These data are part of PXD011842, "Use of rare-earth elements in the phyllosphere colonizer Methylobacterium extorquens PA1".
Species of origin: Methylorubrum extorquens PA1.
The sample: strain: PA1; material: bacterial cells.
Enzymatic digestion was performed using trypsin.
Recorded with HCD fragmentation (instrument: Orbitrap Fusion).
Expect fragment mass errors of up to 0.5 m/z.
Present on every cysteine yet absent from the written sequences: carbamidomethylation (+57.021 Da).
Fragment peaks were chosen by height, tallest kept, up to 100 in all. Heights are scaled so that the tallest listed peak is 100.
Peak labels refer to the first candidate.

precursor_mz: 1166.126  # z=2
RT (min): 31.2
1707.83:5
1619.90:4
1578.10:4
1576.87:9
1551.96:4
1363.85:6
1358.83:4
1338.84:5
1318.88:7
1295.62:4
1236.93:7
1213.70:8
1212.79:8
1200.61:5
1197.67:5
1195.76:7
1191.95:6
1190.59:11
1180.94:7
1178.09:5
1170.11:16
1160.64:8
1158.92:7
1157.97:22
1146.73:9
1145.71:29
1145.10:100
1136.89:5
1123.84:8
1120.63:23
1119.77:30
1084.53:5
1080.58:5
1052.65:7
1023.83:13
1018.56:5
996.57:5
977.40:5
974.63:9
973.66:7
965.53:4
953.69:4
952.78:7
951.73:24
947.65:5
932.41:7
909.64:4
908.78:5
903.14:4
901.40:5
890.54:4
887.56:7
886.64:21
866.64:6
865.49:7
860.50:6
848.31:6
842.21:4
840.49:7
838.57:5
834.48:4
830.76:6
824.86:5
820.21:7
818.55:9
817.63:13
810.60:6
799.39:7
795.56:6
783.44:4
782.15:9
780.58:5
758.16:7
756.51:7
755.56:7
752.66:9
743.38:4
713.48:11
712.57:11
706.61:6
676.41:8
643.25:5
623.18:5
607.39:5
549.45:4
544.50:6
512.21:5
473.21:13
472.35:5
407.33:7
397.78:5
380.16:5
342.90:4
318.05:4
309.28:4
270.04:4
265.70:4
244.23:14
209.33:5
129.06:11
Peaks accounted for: no assignments
Best match: unknown
Precursor neutral mass: 2330.237 Da